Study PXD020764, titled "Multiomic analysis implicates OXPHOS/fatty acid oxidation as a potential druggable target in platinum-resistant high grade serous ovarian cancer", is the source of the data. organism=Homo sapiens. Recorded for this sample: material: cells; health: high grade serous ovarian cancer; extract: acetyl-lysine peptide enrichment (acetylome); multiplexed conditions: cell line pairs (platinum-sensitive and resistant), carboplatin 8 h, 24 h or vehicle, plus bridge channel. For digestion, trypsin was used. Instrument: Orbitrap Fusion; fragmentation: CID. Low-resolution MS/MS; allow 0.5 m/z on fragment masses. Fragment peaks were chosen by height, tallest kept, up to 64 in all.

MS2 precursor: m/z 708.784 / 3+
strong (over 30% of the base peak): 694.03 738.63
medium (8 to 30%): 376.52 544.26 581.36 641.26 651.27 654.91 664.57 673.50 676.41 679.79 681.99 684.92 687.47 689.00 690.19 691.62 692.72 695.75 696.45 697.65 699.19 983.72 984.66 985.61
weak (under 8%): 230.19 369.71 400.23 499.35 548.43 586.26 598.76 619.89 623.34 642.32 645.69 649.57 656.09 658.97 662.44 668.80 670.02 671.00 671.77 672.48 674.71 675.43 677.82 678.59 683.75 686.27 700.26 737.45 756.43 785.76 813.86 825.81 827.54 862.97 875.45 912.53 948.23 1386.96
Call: [TMT6plex]-AVVSK[Acetyl]ATTK[TMT6plex]PPPAK[TMT6plex]
Match probability: 99%
Share of listed intensity explained: 44%; Cleavages seen: 11 of 13; Protein match: Nucleolar and coiled-body phosphoprotein 1 (NOLC1, Q14978); Precursor neutral mass: 2123.330 Da; Residues whose order the peaks leave open: P12-A13
Marked peaks: y1 (376.52), b2 (400.23), b3 (499.35), y3 (544.26), y6^2+ (548.43), b4 (586.26), y4-H2O (623.34), y4 (641.26), y4 isotope (642.32), y8^2+ (649.57), y9-NH3^2+ or y9-H2O^2+ (676.41), y9^2+ or b9-H2O^2+ (684.92), b9^2+ (694.03), y5 (738.63), b5 (756.43), y11^2+ (813.86), b6 (827.54), y12^2+ (862.97), y13^2+ (912.53), b9 (1386.96)